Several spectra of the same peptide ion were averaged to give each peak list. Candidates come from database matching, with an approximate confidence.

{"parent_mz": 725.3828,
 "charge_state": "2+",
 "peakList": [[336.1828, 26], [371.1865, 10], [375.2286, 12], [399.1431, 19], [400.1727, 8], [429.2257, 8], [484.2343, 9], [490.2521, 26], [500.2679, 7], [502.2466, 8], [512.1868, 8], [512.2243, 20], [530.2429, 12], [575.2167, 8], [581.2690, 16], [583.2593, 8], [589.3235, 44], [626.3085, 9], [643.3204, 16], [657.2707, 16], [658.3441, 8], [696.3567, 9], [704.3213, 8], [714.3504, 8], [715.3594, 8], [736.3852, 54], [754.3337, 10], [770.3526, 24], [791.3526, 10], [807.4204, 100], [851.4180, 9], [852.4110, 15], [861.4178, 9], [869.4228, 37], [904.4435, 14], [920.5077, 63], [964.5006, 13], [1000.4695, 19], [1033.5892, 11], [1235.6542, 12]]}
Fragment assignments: y7 at 807.4204, y8 at 920.5077, y6 at 736.3852, y5 at 589.3235, y4 at 490.2521, b5-H2O at 512.2243, b4-H2O at 399.1431, b6 at 643.3204, y11 at 1235.6542, y3 at 375.2286, b5 at 530.2429, y9 at 1033.5892, b7-H2O at 696.3567, b8 at 861.4178, a5 at 502.2466, b7 at 714.3504, int(DSLL) at 429.2257
Leading candidate: DVDSLLAFVN(deam)SLR [99%]

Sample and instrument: The biological source of the sample is Zea mays. Fragmentation was done with CID.